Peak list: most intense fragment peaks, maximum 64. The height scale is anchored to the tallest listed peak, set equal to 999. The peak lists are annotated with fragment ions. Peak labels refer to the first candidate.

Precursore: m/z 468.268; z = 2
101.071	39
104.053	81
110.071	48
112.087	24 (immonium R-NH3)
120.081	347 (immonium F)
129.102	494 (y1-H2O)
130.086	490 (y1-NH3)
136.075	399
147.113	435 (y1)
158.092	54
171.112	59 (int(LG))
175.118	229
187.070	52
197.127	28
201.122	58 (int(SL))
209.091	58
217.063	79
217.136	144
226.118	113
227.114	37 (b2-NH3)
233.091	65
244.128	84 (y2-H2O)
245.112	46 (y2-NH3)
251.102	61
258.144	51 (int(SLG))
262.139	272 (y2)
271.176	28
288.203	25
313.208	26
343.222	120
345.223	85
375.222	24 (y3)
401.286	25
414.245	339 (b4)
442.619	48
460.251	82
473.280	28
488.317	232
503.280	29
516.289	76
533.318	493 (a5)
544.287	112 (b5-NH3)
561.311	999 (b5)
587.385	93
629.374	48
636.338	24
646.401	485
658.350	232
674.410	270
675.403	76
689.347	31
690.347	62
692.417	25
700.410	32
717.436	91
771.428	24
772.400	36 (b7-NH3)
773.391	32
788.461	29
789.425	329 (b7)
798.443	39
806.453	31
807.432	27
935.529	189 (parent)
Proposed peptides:
1) RSLGFIDK (prob. 0.95)
Molecular formula: C42H70N12O12; Matched intensity: 56%; Bond coverage: 4 of 7; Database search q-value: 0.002; Source protein: Thioredoxin (HMPREF9195_01176, A0AA87NT29); Measured neutral mass: 934.521 Da; Residues the ladder does not order: R1-G4

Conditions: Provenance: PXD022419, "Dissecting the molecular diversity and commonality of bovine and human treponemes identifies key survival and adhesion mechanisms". Conditions of this sample: material: cell pellet. Peptides were produced with trypsin as the protease. Analysis was carried out on Q Exactive.